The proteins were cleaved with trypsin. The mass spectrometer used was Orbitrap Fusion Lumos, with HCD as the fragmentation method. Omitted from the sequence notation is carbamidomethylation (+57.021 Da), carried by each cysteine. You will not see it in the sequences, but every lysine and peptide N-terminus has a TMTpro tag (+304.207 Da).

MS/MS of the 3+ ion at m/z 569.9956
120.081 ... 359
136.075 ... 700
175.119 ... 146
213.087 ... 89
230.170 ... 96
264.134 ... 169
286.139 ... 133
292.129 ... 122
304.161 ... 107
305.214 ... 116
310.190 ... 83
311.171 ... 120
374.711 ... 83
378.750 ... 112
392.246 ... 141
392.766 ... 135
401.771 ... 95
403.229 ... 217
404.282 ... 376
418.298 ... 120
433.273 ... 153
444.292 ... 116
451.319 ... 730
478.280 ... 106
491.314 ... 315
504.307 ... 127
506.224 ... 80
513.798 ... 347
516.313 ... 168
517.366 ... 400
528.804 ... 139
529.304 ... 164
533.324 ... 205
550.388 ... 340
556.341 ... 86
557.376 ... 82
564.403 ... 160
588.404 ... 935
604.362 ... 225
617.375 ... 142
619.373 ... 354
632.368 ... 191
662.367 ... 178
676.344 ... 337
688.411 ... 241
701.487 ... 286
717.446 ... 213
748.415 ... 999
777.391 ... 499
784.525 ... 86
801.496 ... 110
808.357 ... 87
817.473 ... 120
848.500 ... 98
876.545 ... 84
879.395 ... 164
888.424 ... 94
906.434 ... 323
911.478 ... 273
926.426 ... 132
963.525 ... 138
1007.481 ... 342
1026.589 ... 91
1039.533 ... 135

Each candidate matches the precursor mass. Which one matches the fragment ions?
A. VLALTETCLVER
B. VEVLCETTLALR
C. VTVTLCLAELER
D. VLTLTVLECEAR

Choice A (VLALTETCLVER).

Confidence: 90%
Identified fragments: 175.119 = y1 | 304.161 = y2 | 305.214 = cleaved tag | 403.229 = y3 | 404.282 = b1 | 516.313 = y4 | 517.366 = b2 | 588.404 = b3 | 676.344 = y5 | 701.487 = b4 | 777.391 = y6 | 784.525 = b5-H2O | 888.424 = y7-H2O | 906.434 = y7 | 1007.481 = y8